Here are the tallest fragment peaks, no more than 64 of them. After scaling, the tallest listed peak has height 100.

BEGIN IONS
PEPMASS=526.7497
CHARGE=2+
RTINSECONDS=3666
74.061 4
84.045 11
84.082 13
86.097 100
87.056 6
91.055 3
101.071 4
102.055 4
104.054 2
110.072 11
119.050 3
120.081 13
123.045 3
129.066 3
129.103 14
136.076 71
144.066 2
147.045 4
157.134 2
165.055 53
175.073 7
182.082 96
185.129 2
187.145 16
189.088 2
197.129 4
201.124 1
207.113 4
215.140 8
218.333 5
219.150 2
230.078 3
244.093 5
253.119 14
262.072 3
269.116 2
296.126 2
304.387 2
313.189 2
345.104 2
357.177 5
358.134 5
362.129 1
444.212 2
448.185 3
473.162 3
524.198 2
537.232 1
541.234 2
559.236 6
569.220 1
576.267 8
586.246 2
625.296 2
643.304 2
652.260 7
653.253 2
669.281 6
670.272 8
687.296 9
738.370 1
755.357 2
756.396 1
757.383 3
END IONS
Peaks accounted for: 182.08 y1 +Y, 253.12 y2 +A, 215.14 b2 +TL, 444.21 b4 +DN, 559.24 b5 +D, 687.30 b6 +Q, 197.13 b2-H2O, 669.28 b6-H2O, 670.27 b6-NH3, 74.06 a1, 187.15 a2, 157.13 int(LA-CO), 185.13 int(LA), 230.08 int(DN), 244.09 int(DQ), 313.19 int(QLA), 345.10 int(DND), 357.18 int(DQL), 358.13 int(NDQ), 473.16 int(DNDQ), 84.05 immonium Q-NH3, 86.10 immonium L/I, 87.06 immonium N, 101.07 immonium Q, 136.08 immonium Y
Peptide call: TLDNDQLAY
Confidence: very strong
Alternatives: n/a
Mods: none
Formula: C45H69N11O18
Calculated mass: 1051.4822 Da
Error: +2.5 ppm
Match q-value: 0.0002
From protein: Small G protein signaling modulator 2 (SGSM2, O43147)
Neutral mass: 1051.485 Da

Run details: The analysed material came from Homo sapiens. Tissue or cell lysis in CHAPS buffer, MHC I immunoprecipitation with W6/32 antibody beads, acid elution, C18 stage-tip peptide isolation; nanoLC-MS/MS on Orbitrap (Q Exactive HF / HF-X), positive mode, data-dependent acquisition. Recorded for this sample: extract: MHC class I immunoprecipitated peptides. Data were acquired on peptides that had not been treated with a protease.